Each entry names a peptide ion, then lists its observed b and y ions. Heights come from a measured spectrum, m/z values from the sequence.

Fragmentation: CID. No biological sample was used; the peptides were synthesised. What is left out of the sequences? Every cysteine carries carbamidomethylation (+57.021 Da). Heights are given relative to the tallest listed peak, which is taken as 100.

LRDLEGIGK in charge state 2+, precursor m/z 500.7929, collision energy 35
```text
147.113	5.0 (y1)
187.624	7.0 (y4++)
204.134	49.0 (y2)
270.192	8.0 (b2)
317.218	7.0 (y3)
342.687	2.0 (b6++)
374.240	49.0 (y4)
385.219	34.0 (b3)
399.229	2.0 (b7++)
427.740	6.0 (b8++)
444.251	5.0 (y8++)
616.366	19.0 (y6)
627.346	60.0 (b5)
684.367	33.0 (b6)
731.393	20.0 (y7)
797.452	100.0 (b7)
854.473	53.0 (b8)
```

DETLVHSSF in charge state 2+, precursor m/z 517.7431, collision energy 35
```text
166.086	27.0 (y1)
245.077	46.0 (b2)
253.118	5.0 (y2)
340.150	8.0 (y3)
346.124	24.0 (b3)
395.708	10.0 (y7++)
435.204	37.0 (b8++)
459.209	22.0 (b4)
460.230	5.0 (y8++)
477.209	50.0 (y4)
558.277	25.0 (b5)
576.278	61.0 (y5)
689.362	37.0 (y6)
695.336	18.0 (b6)
782.368	7.0 (b7)
790.409	100.0 (y7)
869.400	74.0 (b8)
```

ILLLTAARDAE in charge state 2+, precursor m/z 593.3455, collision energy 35
```text
219.098	4.0 (y2)
227.175	30.0 (b2)
316.654	2.0 (y6++)
334.124	7.0 (y3)
340.259	43.0 (b3)
423.719	6.0 (y8++)
426.787	3.0 (b8++)
453.344	24.0 (b4)
480.261	11.0 (y9++)
484.300	21.0 (b9++)
490.226	29.0 (y4)
519.819	49.0 (b10++)
536.803	18.0 (y10++)
554.391	17.0 (b5)
561.263	57.0 (y5)
625.428	26.0 (b6)
632.300	54.0 (y6)
696.465	14.0 (b7)
733.348	100.0 (y7)
846.432	47.0 (y8)
852.567	26.0 (b8)
959.516	58.0 (y9)
967.594	18.0 (b9)
1038.631	50.0 (b10)
1072.600	2.0 (y10)
```

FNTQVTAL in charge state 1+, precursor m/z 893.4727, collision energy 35
```text
262.119	2.2 (b2)
363.166	2.2 (b3)
491.225	8.7 (b4)
531.314	3.3 (y5)
590.293	47.8 (b5)
632.361	5.4 (y6)
691.341	25.0 (b6)
746.404	5.4 (y7)
762.378	100.0 (b7)
```

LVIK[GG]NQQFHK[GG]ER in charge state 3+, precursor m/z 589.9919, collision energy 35
```text
213.160	5.0 (b2)
342.183	1.0 (y4++)
415.717	1.0 (y5++)
543.776	2.0 (y7++)
546.299	4.0 (y3)
568.382	4.0 (b4)
600.797	10.0 (y8++)
683.358	3.0 (y4)
721.866	38.0 (y9++)
778.408	100.0 (y10++)
827.942	4.0 (y11++)
830.427	2.0 (y5)
```

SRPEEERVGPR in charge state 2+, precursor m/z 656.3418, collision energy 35
```text
244.140	28.0 (b2)
272.172	8.0 (y2)
329.193	4.0 (y3)
428.262	28.0 (y4)
442.715	8.0 (b7++)
470.236	60.0 (b4)
520.760	4.0 (b9++)
534.775	24.0 (y9++)
569.286	44.0 (b10++)
584.363	48.0 (y5)
599.278	100.0 (b5)
612.826	16.0 (y10++)
713.405	64.0 (y6)
728.321	64.0 (b6)
842.448	52.0 (y7)
884.422	8.0 (b7)
1068.543	72.0 (y9)
1137.565	16.0 (b10)
```

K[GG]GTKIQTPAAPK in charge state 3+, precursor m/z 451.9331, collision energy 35
```text
147.113	4.0 (y1)
201.111	1.0 (b3++)
242.150	39.0 (y5++)
244.166	27.0 (y2)
265.158	2.0 (b4++)
292.674	7.0 (y6++)
300.167	8.0 (b2)
315.203	9.0 (y3)
321.700	7.0 (b5++)
356.703	7.0 (y7++)
386.240	20.0 (y4)
401.214	7.0 (b3)
413.245	7.0 (y8++)
436.253	44.0 (b7++)
477.293	6.0 (y9++)
483.293	91.0 (y5)
484.780	4.0 (b8++)
520.298	10.0 (b9++)
527.816	28.0 (y10++)
529.309	17.0 (b4)
555.817	100.0 (b10++)
584.340	53.0 (y6)
604.343	11.0 (b11++)
642.393	9.0 (b5)
712.399	10.0 (y7)
770.452	5.0 (b6)
825.483	3.0 (y8)
871.500	7.0 (b7)
```

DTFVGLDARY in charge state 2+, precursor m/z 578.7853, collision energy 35
```text
182.081	5.0 (y1)
217.082	3.0 (b2)
338.182	5.0 (y2)
364.150	21.0 (b3)
397.214	10.0 (y7++)
409.219	11.0 (y3)
463.219	42.0 (b4)
470.748	26.0 (y8++)
488.248	30.0 (b9++)
520.240	9.0 (b5)
521.272	3.0 (y9++)
524.246	28.0 (y4)
633.324	18.0 (b6)
637.330	14.0 (y5)
694.352	100.0 (y6)
748.351	6.0 (b7)
793.420	28.0 (y7)
819.388	4.0 (b8)
940.489	9.0 (y8)
975.489	27.0 (b9)
```

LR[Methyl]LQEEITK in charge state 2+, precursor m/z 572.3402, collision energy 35
```text
248.160	32.0 (y2)
284.208	3.0 (b2)
327.700	1.0 (b5++)
361.245	18.0 (y3)
392.222	5.0 (b6++)
397.292	2.0 (b3)
448.764	3.0 (b7++)
490.287	31.0 (y4)
499.287	22.0 (b8++)
515.798	2.0 (y8++)
525.351	9.0 (b4)
619.330	3.0 (y5)
654.393	43.0 (b5)
747.388	2.0 (y6)
783.436	95.0 (b6)
860.472	16.0 (y7)
896.520	100.0 (b7)
997.568	50.0 (b8)
```

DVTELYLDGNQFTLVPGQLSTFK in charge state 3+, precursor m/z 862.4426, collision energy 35
```text
439.243	11.0 (y8++)
445.193	3.0 (b4)
482.261	2.0 (y4)
488.777	4.0 (y9++)
558.277	7.0 (b5)
595.345	2.0 (y5)
595.843	2.0 (y11++)
669.377	2.0 (y12++)
721.340	12.0 (b6)
723.404	2.0 (y6)
733.406	1.0 (y13++)
780.425	4.0 (y7)
790.428	4.0 (y14++)
818.938	5.0 (y15++)
834.424	12.0 (b7)
876.452	4.0 (y16++)
877.478	100.0 (y8)
932.994	5.0 (y17++)
949.451	8.0 (b8)
976.546	12.0 (y9)
1006.473	4.0 (b9)
1014.525	7.0 (y18++)
1071.068	2.0 (y19++)
1089.630	4.0 (y10)
1120.516	2.0 (b10)
1135.589	1.0 (y20++)
1186.113	2.0 (y21++)
1190.678	3.0 (y11)
1248.574	2.0 (b11)
1395.643	2.0 (b12)
1496.690	2.0 (b13)
1609.774	3.0 (b14)
1708.843	5.0 (b15)
```

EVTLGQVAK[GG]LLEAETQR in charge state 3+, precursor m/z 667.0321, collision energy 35
```text
229.118	3.0 (b2)
303.178	12.0 (y2)
330.166	3.0 (b3)
367.177	4.0 (y6++)
404.225	21.0 (y3)
423.719	7.0 (y7++)
443.250	5.0 (b4)
480.261	5.0 (y8++)
500.271	4.0 (b5)
533.268	37.0 (y4)
577.332	4.0 (b10++)
601.330	18.0 (y9++)
604.305	43.0 (y5)
628.330	7.0 (b6)
633.874	7.0 (b11++)
636.849	18.0 (y10++)
686.383	17.0 (y11++)
698.396	5.0 (b12++)
727.398	6.0 (b7)
733.348	58.0 (y6)
733.914	18.0 (b13++)
750.412	9.0 (y12++)
778.923	100.0 (y13++)
798.436	5.0 (b8)
835.465	20.0 (y14++)
846.432	14.0 (y7)
848.959	3.0 (b15++)
885.989	44.0 (y15++)
912.989	2.0 (b16++)
935.523	3.0 (y16++)
959.516	4.0 (y8)
```

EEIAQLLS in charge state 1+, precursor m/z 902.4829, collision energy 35
```text
372.177	2.0 (b3)
443.214	2.0 (b4)
460.277	2.0 (y4)
531.314	2.0 (y5)
571.272	8.0 (b5)
644.398	2.0 (y6)
684.356	41.0 (b6)
797.440	100.0 (b7)
```

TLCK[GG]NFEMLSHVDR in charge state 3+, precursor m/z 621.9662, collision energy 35
```text
215.139	8.0 (b2)
263.640	3.0 (y4++)
290.146	3.0 (y2)
307.156	3.0 (y5++)
363.698	3.0 (y6++)
375.170	3.0 (b3)
389.214	7.0 (y3)
429.219	5.0 (y7++)
439.713	1.0 (b6++)
493.740	2.0 (y8++)
504.234	2.0 (b7++)
526.273	15.0 (y4)
567.274	6.0 (y9++)
569.755	5.0 (b8++)
613.305	30.0 (y5)
626.297	7.0 (b9++)
669.813	1.0 (b10++)
726.389	11.0 (y6)
731.350	2.0 (b5)
738.342	6.0 (b11++)
745.364	26.0 (y11++)
787.876	3.0 (b12++)
825.380	100.0 (y12++)
845.390	7.0 (b13++)
857.430	10.0 (y7)
878.419	1.0 (b6)
881.922	3.0 (y13++)
986.472	3.0 (y8)
1007.461	3.0 (b7)
1133.541	1.0 (y9)
1138.502	2.0 (b8)
```

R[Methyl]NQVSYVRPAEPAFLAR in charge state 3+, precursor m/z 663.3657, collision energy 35
```text
246.156	1.0 (y2)
285.167	1.0 (b2)
300.167	1.0 (b5++)
337.703	2.0 (y6++)
359.240	2.0 (y3)
402.224	2.0 (y7++)
413.226	3.0 (b3)
431.233	3.0 (b7++)
486.269	6.0 (y9++)
506.309	6.0 (y4)
509.283	73.0 (b8++)
512.294	6.0 (b4)
557.809	4.0 (b9++)
564.320	5.0 (y10++)
577.346	7.0 (y5)
593.328	12.0 (b10++)
599.326	12.0 (b5)
613.854	4.0 (y11++)
657.849	100.0 (b11++)
674.398	55.0 (y6)
695.385	4.0 (y12++)
706.376	2.0 (b12++)
738.902	9.0 (y13++)
741.894	30.0 (b13++)
762.389	18.0 (b6)
788.436	13.0 (y14++)
803.441	11.0 (y7)
815.428	54.0 (b14++)
852.465	22.0 (y15++)
861.458	12.0 (b7)
871.970	33.0 (b15++)
874.478	9.0 (y8)
907.489	74.0 (b16++)
909.487	38.0 (y16++)
971.531	80.0 (y9)
1017.559	2.0 (b8)
```